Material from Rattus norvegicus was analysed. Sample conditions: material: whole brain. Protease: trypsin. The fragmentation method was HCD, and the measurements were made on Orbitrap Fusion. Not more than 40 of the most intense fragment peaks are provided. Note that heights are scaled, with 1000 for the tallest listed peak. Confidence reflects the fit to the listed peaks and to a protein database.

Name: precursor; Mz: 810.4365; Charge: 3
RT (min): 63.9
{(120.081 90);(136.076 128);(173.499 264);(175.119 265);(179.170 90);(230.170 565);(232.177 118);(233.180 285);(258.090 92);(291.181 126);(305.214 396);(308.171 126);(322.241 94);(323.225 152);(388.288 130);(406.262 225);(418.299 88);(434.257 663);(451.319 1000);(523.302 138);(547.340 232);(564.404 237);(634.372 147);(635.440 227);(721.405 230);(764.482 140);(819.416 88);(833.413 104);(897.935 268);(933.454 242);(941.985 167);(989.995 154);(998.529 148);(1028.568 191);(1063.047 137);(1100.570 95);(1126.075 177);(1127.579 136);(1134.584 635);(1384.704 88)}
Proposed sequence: [TMTpro]-EISSPARPC[Carbamidomethyl]SFEEALK[TMTpro] (almost certain)
Monoisotopic mass: 2428.2917 Da; Explained intensity: 58%
Peak labels: y1 451.32; y2 564.40; y3 635.44; y4 764.48; y9 1384.70; y14++ 941.99; y15++ 998.53; b1 434.26; b2 547.34; b3 634.37; b4 721.41; b7++ 523.30; b12++ 833.41; b13++ 897.94; b14++ 933.45; b15++ 990.00; b7-NH3 1028.57; a1 406.26; int PC[Carbamidomethyl] 258.09; F immonium 120.08; whole tag 305.21